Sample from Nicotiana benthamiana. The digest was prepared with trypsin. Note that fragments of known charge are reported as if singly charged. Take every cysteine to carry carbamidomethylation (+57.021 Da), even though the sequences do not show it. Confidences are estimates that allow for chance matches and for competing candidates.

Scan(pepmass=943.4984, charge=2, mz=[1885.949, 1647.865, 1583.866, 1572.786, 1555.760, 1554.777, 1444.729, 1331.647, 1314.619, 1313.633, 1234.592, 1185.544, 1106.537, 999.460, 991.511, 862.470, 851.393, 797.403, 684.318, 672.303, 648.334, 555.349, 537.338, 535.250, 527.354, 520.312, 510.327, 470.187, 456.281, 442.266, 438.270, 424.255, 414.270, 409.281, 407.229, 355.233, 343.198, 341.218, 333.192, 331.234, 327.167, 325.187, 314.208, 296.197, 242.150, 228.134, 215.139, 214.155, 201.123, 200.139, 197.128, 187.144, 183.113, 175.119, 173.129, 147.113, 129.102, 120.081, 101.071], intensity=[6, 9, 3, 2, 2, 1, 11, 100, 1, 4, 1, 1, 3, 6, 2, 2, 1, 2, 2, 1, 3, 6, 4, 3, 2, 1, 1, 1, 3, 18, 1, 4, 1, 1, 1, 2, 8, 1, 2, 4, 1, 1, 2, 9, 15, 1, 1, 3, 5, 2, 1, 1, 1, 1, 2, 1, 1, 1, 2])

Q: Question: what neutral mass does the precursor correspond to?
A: 1884.982 Da, found by subtracting 1.00728 from the m/z and multiplying the difference by 2.

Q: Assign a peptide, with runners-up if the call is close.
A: VTIQIPQDETLLSDWK (0.99)

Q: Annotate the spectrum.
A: 147.11 -> y1, 333.19 -> y2, 535.25 -> y4, 648.33 -> y5, 862.47 -> y7, 991.51 -> y8, 1106.54 -> y9, 1234.59 -> y10, 1331.65 -> y11, 1444.73 -> y12, 1572.79 -> y13, 201.12 -> b2, 314.21 -> b3, 442.27 -> b4, 555.35 -> b5, 129.10 -> y1-H2O, 1313.63 -> y11-H2O, 1314.62 -> y11-NH3, 1554.78 -> y13-H2O, 1555.76 -> y13-NH3, 183.11 -> b2-H2O, 296.20 -> b3-H2O, 424.26 -> b4-H2O, 537.34 -> b5-H2O, 173.13 -> a2, 414.27 -> a4, 527.35 -> a5, 187.14 -> int. TI-CO, 197.13 -> int. TI-H2O, 214.16 -> int. IQ-CO, 215.14 -> int. TI, 242.15 -> int. IQ, 325.19 -> int. TIQ-H2O, 343.20 -> int. TIQ, 355.23 -> int. IQI, 456.28 -> int. TIQI, 470.19 -> int. PQDE, 684.32 -> int. PQDETL, 101.07 -> imm. Q